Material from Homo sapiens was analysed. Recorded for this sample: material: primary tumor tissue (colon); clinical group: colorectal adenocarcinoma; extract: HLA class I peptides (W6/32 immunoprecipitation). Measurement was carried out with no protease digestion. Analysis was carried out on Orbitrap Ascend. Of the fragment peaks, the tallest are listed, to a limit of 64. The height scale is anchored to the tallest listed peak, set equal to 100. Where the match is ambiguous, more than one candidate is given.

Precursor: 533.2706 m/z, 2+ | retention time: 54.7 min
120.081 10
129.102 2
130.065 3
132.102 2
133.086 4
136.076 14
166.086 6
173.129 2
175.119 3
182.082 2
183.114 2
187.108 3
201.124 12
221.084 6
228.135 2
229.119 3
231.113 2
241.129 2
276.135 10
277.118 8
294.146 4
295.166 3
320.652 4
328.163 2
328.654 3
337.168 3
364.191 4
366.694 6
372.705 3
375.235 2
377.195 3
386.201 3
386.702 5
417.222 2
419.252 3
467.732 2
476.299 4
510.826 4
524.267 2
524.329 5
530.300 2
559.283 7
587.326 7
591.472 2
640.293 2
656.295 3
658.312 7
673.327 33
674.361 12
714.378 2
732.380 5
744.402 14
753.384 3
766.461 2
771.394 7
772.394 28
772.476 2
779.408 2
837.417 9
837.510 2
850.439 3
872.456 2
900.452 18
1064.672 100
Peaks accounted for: 166.086 y_1 +F | 294.146 y_2 +Q | 559.283 b_5 | 673.327 b_6 +N | 337.168 b_6 2+ | 772.394 b_7 +V | 386.702 b_7 2+ | 900.452 b_8 +Q | 276.135 y_2-H2O | 277.118 y_2-NH3 | 241.129 b_2-NH3 | 328.163 b_3-NH3 | 656.295 b_6-NH3 | 328.654 b_6-NH3 2+ | 744.402 a_7 | 872.456 a_8 | 524.267 parent-H2O 2+ | 120.081 immonium F
Top candidate: TRSVDNVQF
ID confidence: firm, 98%
Theoretical neutral mass: 1064.5251 Da; Cleavages seen: 4 of 8; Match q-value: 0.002; Species: Homo sapiens; Measured neutral mass: 1064.527 Da; Stretches of unproven order: T1-D5